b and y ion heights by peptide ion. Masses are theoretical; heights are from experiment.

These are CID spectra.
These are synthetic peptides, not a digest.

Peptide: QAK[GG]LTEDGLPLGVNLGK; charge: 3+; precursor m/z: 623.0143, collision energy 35
#1 (399.248 1000) = y8++
#2 (797.488 680) = y8
#3 (535.777 400) = b9++
#4 (587.351 190) = y6
#5 (1070.548 150) = b9
#6 (700.435 50) = y7
#7 (431.261 30) = y4
#8 (530.330 30) = y5
#9 (584.304 30) = b10++
#10 (640.846 30) = b11++
#11 (442.241 20) = b3
#12 (455.790 20) = y9++
#13 (479.235 20) = b8++
#14 (606.335 20) = y12++
#15 (669.357 20) = b12++
#16 (718.891 20) = b13++
#17 (832.454 20) = b15++
#18 (541.814 10) = y11++
#19 (656.373 10) = b5
#20 (713.401 10) = y14++
#21 (834.470 10) = y15++
#22 (860.965 10) = b16++
#23 (957.464 10) = b8

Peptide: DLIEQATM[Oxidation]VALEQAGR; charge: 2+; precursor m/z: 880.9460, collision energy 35
#1 (560.279 1000) = y5
#2 (744.400 1000) = y7
#3 (673.363 843) = y6
#4 (1201.613 800) = b11
#5 (1088.529 686) = b10
#6 (843.468 657) = y8
#7 (1017.492 657) = b9
#8 (1330.656 643) = b12
#9 (1091.551 529) = y10
#10 (431.236 386) = y4
#11 (1529.752 386) = b14
#12 (1162.589 343) = y11
#13 (1458.714 300) = b13
#14 (710.348 286) = y13++
#15 (918.424 271) = b8
#16 (1290.647 271) = y12
#17 (670.341 214) = b6
#18 (771.388 200) = b7
#19 (823.433 200) = y15++
#20 (990.504 186) = y9
#21 (766.891 157) = y14++
#22 (1419.690 157) = y13
#23 (303.178 143) = y3
#24 (599.304 114) = b5
#25 (1586.773 100) = b15
#26 (471.245 86) = b4
#27 (645.827 71) = y12++
#28 (342.202 57) = b3
#29 (581.798 57) = y11++
#30 (422.238 29) = y8++
#31 (546.279 14) = y10++

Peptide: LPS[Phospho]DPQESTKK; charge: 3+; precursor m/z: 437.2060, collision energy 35
#1 (550.237 1000) = y9++
#2 (409.224 740) = y7++
#3 (493.169 350) = b4
#4 (598.763 190) = y10++
#5 (592.330 150) = y5
#6 (463.287 110) = y4
#7 (211.144 30) = b2
#8 (590.222 30) = b5
#9 (718.281 30) = b6
#10 (147.113 20) = y1
#11 (232.147 20) = y4++
#12 (376.255 20) = y3
#13 (466.738 20) = y8++
#14 (817.441 20) = y7
#15 (296.669 10) = y5++

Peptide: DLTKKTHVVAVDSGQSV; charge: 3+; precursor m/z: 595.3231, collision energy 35
#1 (790.426 1000) = b15++
#2 (833.942 300) = b16++
#3 (654.370 100) = b12++
#4 (726.396 100) = b14++
#5 (834.968 90) = y16++
#6 (205.118 70) = y2
#7 (697.886 60) = b13++
#8 (547.322 40) = b10++
#9 (462.269 30) = b8++
#10 (511.803 30) = b9++
#11 (586.356 30) = b5
#12 (727.902 30) = y14++
#13 (477.230 10) = y5

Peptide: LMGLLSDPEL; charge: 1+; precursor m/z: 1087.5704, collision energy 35
#1 (730.380 1000) = b7
#2 (956.476 460) = b9
#3 (843.446 150) = y8
#4 (358.197 110) = y3
#5 (528.321 110) = b5
#6 (473.224 80) = y4
#7 (415.237 70) = b4
#8 (560.256 70) = y5
#9 (673.340 60) = y6
#10 (974.486 60) = y9
#11 (615.353 30) = b6
#12 (827.433 30) = b8

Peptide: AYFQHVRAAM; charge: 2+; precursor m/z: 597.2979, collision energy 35
#1 (522.772 1000) = b9++
#2 (487.254 840) = b8++
#3 (684.361 800) = y6
#4 (448.234 590) = y4
#5 (547.302 530) = y5
#6 (480.248 520) = y8++
#7 (746.362 450) = b6
#8 (451.735 350) = b7++
#9 (812.420 280) = y7
#10 (647.294 250) = b5
#11 (561.779 190) = y9++
#12 (959.488 180) = y8
#13 (342.684 130) = y6++
#14 (235.108 110) = b2
#15 (510.235 90) = b4
#16 (382.176 80) = b3
#17 (902.463 80) = b7
#18 (406.713 60) = y7++
#19 (221.095 40) = y2
#20 (292.133 40) = y3
#21 (973.500 40) = b8
#22 (1044.537 30) = b9
#23 (274.155 20) = y5++
#24 (324.150 20) = b5++
#25 (373.685 10) = b6++